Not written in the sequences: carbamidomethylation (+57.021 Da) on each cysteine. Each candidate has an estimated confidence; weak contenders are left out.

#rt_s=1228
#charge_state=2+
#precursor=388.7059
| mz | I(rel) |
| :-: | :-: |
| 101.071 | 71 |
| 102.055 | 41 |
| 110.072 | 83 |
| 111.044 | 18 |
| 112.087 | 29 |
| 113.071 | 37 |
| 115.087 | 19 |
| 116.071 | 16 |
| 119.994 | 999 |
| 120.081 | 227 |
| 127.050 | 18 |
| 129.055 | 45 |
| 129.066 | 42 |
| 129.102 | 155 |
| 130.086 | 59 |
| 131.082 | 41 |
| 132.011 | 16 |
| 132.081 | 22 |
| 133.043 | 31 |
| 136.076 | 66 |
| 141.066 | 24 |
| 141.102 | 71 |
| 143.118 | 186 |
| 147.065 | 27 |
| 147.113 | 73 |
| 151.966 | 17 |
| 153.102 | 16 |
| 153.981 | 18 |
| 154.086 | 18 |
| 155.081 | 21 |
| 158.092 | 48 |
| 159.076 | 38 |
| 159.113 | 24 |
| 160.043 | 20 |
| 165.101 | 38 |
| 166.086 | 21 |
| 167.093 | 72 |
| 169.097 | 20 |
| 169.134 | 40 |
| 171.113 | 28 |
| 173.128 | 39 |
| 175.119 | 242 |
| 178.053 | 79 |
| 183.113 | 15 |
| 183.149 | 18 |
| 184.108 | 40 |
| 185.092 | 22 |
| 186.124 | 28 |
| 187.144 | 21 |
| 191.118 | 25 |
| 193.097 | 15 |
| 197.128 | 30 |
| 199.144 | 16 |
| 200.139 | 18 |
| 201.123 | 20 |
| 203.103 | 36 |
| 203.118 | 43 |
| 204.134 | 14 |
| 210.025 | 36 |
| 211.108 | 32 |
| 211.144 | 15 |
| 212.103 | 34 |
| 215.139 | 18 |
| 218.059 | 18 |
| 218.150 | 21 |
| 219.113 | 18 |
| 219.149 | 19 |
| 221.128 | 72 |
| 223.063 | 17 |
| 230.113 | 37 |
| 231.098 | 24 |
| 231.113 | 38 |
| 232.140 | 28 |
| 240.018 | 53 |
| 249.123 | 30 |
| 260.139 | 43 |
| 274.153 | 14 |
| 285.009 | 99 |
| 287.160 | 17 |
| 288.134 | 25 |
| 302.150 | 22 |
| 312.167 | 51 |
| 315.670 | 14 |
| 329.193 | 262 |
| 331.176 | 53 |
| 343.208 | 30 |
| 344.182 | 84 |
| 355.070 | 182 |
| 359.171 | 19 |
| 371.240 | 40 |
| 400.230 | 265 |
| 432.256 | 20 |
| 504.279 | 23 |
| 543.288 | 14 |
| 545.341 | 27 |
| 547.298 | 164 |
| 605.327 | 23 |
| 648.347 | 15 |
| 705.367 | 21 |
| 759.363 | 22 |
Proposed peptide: AGTFAPGR 99%
PTMs: none
Chemical formula: C34H53N11O10
Precursor mass error: -0.6 ppm
Intensity explained: 30%
Cleavages seen: 7 of 7
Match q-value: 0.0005
Residues the ladder does not order: none
Matched peaks: 400.230 (y_4) | 329.193 (y_3) | 175.119 (y_1) | 120.081 (Imm-F) | 547.298 (y_5) | 344.182 (y_7-H2O^2) | 101.071 (a_2) | 312.167 (y_3-NH3) | 158.092 (y_1-NH3) | 129.066 (b_2) | 230.113 (b_3) | 212.103 (b_3-H2O) | 112.087 (Imm-R-NH3) | 232.140 (y_2) | 705.367 (y_7) | 359.171 (b_4-H2O) | 648.347 (y_6) | 274.153 (y_5^2) | 315.670 (y_6-H2O^2)

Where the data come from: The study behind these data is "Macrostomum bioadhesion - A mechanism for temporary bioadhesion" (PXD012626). Taxonomy: Macrostomum lignano. The sample: strain: DV1; material: adhesive footprints. The proteins had been digested by trypsin. These are HCD spectra acquired on Q Exactive.